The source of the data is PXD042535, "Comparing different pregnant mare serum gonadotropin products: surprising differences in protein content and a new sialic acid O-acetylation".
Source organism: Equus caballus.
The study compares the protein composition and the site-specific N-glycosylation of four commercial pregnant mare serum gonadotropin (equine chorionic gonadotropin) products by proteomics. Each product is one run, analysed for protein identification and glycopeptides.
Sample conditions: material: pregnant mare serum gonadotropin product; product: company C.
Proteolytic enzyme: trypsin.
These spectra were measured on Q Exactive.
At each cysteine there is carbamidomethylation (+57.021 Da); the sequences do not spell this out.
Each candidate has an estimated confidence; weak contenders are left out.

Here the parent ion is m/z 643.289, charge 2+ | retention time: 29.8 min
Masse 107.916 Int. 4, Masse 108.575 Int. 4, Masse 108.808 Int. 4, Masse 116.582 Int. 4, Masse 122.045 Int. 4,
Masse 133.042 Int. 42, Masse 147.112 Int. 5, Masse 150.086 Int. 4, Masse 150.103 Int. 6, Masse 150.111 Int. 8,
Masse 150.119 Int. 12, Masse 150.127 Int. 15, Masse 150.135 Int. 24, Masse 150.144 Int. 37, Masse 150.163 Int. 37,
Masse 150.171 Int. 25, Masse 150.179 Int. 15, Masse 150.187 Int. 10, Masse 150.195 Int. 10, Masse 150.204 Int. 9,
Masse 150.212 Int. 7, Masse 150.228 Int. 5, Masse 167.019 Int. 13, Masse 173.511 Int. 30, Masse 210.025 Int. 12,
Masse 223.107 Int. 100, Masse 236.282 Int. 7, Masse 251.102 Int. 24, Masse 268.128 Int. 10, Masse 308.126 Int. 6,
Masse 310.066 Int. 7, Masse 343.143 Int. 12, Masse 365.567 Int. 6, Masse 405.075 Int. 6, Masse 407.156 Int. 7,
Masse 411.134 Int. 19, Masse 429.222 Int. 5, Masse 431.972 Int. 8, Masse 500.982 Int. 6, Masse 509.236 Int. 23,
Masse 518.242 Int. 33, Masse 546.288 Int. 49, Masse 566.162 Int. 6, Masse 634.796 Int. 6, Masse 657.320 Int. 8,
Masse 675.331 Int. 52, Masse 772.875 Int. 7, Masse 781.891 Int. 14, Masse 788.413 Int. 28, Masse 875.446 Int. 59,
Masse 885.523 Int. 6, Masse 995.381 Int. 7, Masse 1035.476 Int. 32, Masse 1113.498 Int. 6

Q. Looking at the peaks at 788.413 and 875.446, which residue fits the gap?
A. The residue mass of serine (S) is 87.032, which matches the gap of 87.033.

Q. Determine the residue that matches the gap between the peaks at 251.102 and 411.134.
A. It works out to 160.032, which fits cysteine (C) with carbamidomethylation (residue mass 160.031).

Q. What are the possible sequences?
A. SYCSLEGENVK
Certainty: very strong

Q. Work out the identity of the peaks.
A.
y1	147.112
y5	546.288
y6	675.331
y7	788.413
y8	875.446
y9	1035.476
y9^2	518.242
b2	251.102
b3	411.134
y6-18	657.320
y8-18^2	429.222
y9-18^2	509.236
a2	223.107
immonium C(cam)	133.042

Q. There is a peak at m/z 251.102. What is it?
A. The peak at m/z 251.102 is assigned to b2, which represents the first 2 residues (SY), charge 1+.

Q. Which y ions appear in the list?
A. y1, y5, y6, y7, y8 and y9.

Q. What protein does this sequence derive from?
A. Sushi domain-containing protein (F6XBQ7), residues 199 to 209; it is shared, with other genes numbering 9.